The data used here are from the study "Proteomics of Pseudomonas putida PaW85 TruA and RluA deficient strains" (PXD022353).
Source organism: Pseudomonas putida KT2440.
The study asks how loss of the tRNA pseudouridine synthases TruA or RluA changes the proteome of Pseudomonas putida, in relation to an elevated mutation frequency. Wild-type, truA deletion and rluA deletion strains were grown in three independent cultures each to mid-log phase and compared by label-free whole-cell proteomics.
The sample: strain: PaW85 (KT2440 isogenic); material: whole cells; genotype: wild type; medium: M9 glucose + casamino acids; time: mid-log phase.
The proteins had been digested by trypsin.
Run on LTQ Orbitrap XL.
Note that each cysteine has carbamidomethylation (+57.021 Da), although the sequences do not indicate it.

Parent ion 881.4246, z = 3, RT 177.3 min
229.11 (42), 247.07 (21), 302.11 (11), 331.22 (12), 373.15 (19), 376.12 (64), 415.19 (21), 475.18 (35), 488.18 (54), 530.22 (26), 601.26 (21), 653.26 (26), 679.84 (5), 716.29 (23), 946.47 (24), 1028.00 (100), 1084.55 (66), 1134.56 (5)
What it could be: {"MDEVIYEEFKGTGNMELPLDRR": "probable, 90%"}
Mods: none; Calculated mass: 2641.2516 Da; Share of listed intensity explained: 53%; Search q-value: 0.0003; Protein: Transcription termination factor Rho (rho, Q88CG7); Protein positions: 327-348; Protein's organism: Pseudomonas putida
Fragment annotation:
331.22: y2
679.84: y12++
946.47: y16++
1028.00: y17++
1084.55: y18++
376.12: b3
475.18: b4